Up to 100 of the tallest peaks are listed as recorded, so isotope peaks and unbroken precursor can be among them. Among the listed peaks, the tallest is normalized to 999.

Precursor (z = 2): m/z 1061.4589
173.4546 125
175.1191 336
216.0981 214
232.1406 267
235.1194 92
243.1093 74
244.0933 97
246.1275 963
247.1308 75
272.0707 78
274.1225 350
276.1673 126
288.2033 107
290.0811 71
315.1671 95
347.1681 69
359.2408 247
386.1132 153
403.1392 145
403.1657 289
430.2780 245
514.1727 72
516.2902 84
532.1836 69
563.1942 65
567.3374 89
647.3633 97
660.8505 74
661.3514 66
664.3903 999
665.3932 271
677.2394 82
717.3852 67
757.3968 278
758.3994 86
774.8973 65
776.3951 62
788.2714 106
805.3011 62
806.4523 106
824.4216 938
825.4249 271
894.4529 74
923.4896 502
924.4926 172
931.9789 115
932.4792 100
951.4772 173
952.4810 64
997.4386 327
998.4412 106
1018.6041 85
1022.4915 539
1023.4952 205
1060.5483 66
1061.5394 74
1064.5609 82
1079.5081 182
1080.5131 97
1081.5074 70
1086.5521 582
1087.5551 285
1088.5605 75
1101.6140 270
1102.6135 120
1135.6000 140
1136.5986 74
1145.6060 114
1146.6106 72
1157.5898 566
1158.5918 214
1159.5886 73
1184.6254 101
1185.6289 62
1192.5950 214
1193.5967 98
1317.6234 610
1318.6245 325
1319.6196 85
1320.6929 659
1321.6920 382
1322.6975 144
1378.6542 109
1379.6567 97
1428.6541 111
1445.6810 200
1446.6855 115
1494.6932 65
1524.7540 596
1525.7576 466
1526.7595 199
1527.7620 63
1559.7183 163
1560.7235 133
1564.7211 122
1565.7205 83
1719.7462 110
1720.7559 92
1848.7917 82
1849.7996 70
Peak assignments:
y(6)	664.3903
a(2)	246.1275
y(7)	824.4216
y(11)	1317.6234
y(9)	1086.5521
y(10)	1157.5898
y(8)	923.4896
b(2)	274.1225
y(1)	175.1191
y(11) 13C	1318.6245
b(3)	403.1657
y(9) 13C	1087.5551
y(7) 13C	825.4249
y(6) 13C	665.3932
y(3)	359.2408
y(4)	430.2780
y(10) 13C	1158.5918
y(12)	1445.6810
y(8) 13C	924.4926
y(13)	1559.7183
int(C(cam)NQ)	403.1392
y(13) 13C	1560.7235
y(12) 13C	1446.6855
y(12)-NH3	1428.6541
y(14)	1719.7462
y(2)	288.2033
b(6)-NH3	788.2714
y(6)-NH3	647.3633
y(14) 13C	1720.7559
int(PH)	235.1194
y(5)	567.3374
y(11) 13C2	1319.6196
y(15)	1848.7917
b(5)	677.2394
int(EC(cam)-H2O)	272.0707
a(2) 13C	247.1308
y(9) 13C2	1088.5605
int(NQ)	243.1093
y(10) 13C2	1159.5886
int(EC(cam))	290.0811
y(15) 13C	1849.7996
int(EC(cam)NQ)	532.1836
b(4)	563.1942
b(6)	805.3011
First choice: C(cam)IEC(cam)NQC(cam)AYVC(cam)PHAAIR
Confidence: 99%
Error: +0.9 ppm | Share of listed intensity explained: 55% | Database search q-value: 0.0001 | Species: Fusobacterium nucleatum | Neutral mass: 2120.903 Da

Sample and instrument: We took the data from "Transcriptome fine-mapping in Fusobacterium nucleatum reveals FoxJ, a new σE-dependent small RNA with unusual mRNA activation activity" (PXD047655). The origin of the sample is Fusobacterium nucleatum subsp. nucleatum ATCC 23726. The digest was prepared with trypsin. Instrument: Orbitrap Fusion, HCD.